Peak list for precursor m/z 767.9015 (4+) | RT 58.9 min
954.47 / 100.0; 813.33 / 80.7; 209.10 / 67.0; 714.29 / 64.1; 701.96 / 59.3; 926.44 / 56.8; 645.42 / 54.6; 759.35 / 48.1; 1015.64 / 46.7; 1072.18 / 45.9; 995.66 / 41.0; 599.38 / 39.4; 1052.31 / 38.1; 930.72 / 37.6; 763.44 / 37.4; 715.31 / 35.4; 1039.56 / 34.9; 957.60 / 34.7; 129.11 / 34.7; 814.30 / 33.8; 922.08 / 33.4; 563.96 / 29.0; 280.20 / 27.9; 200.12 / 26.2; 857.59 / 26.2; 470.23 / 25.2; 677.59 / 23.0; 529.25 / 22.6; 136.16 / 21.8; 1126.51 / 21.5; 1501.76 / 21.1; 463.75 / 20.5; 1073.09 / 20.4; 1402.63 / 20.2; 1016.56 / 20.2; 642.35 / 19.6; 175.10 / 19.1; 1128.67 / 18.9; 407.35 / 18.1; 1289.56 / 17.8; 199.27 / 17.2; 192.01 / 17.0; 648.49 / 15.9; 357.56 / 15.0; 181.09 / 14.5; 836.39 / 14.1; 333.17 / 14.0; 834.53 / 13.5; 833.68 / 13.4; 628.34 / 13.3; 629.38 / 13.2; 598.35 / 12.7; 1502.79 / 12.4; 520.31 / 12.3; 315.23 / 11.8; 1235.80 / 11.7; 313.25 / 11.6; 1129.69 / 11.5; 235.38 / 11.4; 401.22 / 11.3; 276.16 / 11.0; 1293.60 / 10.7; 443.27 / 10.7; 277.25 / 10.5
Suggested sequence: AHALFTRDVDYIVKDGEVIIVDEHTGR
Confidence in the match: very strong
Chemical formula: C136H214N38O43 | Calculated monoisotopic mass: 3067.5727 Da | Backbone bonds with an ion: 14 of 26 | Stretches of unproven order: A1-H2, L4-D10, K14-V18, T25-G26
Peak labels:
immonium Y: 136.16
y1: 175.10
a2: 181.09
b2: 209.10
b3: 280.20
y3-H2O: 315.23
y3: 333.17
y6++: 357.56
y7++: 407.35
y8++: 463.75
y4: 470.23
y9++: 520.31
b10++: 563.96
y5: 599.38
b11++: 645.42
y17+++: 648.49
b18+++: 677.59
b12++: 701.96
y6: 714.29
y6 iso1: 715.31
parent-H2O++++: 763.44
y7: 813.33
y7 iso1: 814.30
y8: 926.44
y24+++: 930.72
y25+++: 954.47
b18++: 1015.64
y9: 1039.56
b19++: 1072.18
b10: 1126.51
b20++: 1128.67
b22++: 1235.80
b11: 1289.56
b12: 1402.63
b13: 1501.76
b13 iso1: 1502.79

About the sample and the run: Proteins were digested with trypsin. Fragmentation by HCD; spectra measured on Orbitrap Fusion. MS2 resolution: low (0.5 m/z tolerance).